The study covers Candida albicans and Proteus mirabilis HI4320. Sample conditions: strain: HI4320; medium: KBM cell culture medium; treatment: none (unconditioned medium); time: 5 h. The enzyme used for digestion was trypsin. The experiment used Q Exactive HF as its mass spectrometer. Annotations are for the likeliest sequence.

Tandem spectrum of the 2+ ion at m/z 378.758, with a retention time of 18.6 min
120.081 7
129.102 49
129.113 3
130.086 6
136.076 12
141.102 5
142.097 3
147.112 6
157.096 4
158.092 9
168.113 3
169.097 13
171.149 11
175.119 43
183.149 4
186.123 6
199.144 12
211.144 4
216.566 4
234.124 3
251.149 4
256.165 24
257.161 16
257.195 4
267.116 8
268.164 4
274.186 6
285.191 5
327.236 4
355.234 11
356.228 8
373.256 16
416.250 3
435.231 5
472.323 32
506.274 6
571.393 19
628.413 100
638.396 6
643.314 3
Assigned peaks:
- y1 +R, 175.119
- y2 +V, 274.186
- y3 +V, 373.256
- y4 +V, 472.323
- y5 +V, 571.393
- y6 +G, 628.413
- b2 +KG, 186.123
- b3 +V, 285.191
- y1-NH3, 158.092
- y2-NH3, 257.161
- y3-NH3, 356.228
- b2-H2O, 168.113
- b2-NH3, 169.097
- b3-NH3, 268.164
- a3, 257.195
- int. GV-CO, 129.102
- int. GV, 157.096
- int. VV-CO, 171.149
- int. VV, 199.144
- int. GVV, 256.165
- int. GVVV, 355.234
- imm R, 129.113
Suggested sequence: KGVVVVR
Confidence in the match: 99%
Elemental formula: C34H65N11O8
Theoretical neutral mass: 755.5018 Da
Bonds covered: 6 of 6
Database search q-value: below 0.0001
Source protein: asparaginase (ansB, B4EVA1)
Location: 282-288
Organism: Proteus mirabilis